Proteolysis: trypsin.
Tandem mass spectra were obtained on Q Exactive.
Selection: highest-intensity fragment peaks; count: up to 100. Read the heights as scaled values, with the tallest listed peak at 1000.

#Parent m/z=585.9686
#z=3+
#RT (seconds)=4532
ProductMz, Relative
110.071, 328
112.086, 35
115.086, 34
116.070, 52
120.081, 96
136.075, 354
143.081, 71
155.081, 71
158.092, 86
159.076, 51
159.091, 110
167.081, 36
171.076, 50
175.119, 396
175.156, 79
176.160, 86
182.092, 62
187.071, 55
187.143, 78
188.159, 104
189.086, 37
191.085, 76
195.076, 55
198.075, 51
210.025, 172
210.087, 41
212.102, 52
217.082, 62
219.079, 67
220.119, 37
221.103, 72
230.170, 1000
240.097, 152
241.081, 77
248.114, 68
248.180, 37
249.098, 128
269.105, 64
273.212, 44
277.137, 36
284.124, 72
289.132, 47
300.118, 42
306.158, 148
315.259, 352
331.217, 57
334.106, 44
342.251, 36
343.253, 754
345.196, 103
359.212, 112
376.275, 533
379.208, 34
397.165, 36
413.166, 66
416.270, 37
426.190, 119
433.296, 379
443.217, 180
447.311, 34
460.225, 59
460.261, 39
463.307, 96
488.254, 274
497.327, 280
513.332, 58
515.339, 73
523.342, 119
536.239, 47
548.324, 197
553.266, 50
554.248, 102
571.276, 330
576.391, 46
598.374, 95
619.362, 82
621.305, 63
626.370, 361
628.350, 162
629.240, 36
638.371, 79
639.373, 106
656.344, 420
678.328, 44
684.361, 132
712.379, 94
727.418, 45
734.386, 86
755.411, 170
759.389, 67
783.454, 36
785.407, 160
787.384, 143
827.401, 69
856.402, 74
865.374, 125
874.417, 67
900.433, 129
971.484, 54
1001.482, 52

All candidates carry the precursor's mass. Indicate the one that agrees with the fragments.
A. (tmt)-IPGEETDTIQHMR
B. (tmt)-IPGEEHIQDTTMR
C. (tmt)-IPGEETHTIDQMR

Answer: A

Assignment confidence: 0.99
Peak labels:
* 110.07 = immonium H
* 112.09 = immonium R-NH3
* 158.09 = y1-NH3
* 175.12 = y1
* 230.17 = intact tag
* 284.12 = int(PGE)
* 289.13 = y2-NH3
* 306.16 = y2
* 315.26 = a1
* 343.25 = b1
* 379.21 = int(IQH)
* 397.17 = int(QHM)
* 413.17 = int(PGEE)
* 426.19 = y3-NH3
* 443.22 = y3
* 497.33 = b3
* 553.27 = y4-H2O
* 554.25 = y4-NH3
* 571.28 = y4
* 598.37 = a4
* 626.37 = b4
* 629.24 = int(PGEETD)
* 684.36 = y5
* 727.42 = a5
* 755.41 = b5
* 785.41 = y6
* 900.43 = y7
* 971.48 = b7
* 1001.48 = y8